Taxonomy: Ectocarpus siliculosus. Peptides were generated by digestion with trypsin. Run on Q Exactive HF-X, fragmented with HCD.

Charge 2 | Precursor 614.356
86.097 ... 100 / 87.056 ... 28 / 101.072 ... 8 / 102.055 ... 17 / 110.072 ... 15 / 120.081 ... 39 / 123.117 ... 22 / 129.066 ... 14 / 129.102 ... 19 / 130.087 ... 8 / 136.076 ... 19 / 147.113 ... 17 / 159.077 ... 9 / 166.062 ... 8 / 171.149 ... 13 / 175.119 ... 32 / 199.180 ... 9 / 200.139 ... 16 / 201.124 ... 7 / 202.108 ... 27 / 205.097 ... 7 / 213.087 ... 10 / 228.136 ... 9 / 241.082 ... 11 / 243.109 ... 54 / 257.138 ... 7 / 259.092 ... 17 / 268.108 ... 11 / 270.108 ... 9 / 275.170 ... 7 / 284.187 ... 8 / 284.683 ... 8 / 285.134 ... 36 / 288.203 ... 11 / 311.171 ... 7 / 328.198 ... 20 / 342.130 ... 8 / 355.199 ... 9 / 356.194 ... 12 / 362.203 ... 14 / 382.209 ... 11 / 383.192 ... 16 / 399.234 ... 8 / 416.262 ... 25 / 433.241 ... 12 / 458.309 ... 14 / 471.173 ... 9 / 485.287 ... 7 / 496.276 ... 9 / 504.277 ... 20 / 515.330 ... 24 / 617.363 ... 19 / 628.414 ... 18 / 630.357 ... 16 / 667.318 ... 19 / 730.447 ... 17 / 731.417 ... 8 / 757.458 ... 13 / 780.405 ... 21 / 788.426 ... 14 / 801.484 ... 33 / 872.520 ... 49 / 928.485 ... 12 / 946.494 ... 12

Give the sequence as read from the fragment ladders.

The neutral mass of the precursor (m/z 614.356, 2+) is 1226.697 Da.

For the y series, read from the C-terminus and start from water plus a proton (19.018):
y1 147.113: +128.095 = K
y ion 275.170: +128.057 = a gap that fits Q, or A + G (order open)
y ion 362.203: +87.033 = S
y ion 433.241: +71.038 = A
y ion 504.277: +71.036 = A
y ion 617.363: +113.086 = L/I
y ion 730.447: +113.084 = L/I
y ion 801.484: +71.037 = A
y ion 872.520: +71.036 = A
Gap between the last y ion and the whole peptide (MH+): 355.18 = a gap, left open

We read the b series from the N-terminus, starting from a proton (1.007):
b ion 129.066: +128.059 = a gap that fits Q, or A + G (order open)
b ion 243.109: +114.043 = N
b ion 356.194: +113.085 = L/I

From these steps alone: [128.059 Da]NLAALLAAS[128.057 Da]K. Each L may be isoleucine.

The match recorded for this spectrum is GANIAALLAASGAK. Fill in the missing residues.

- GA: calculated 128.059, observed 128.059
- GA: calculated 128.059, observed 128.057
Total: 1226.698 Da calculated, 1226.697 Da from the precursor.

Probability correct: 99%
Identified fragments: imm(L/I) = 86.097, b3 = 243.109, y10 = 872.520, y9 = 801.484, imm(N) = 87.056, a4 = 328.198, y6 = 504.277, y7 = 617.363, y1-H2O = 129.102, y8 = 730.447, y1 = 147.113, y2-H2O = 200.139, b2 = 129.066, y4 = 362.203, y5 = 433.241, b4 = 356.194, a2 = 101.072, y1-NH3 = 130.087, y3 = 275.170, y2-NH3 = 201.124
Apparently also in the isolation window: FHPDGLILGTGTGDALVR/3 at m/z 613.66, with y1 = 175.119, b2 = 285.134, y4 = 458.309, y6 = 630.357, b6 = 667.318, b7 = 780.405, y8 = 788.426, y10 = 946.494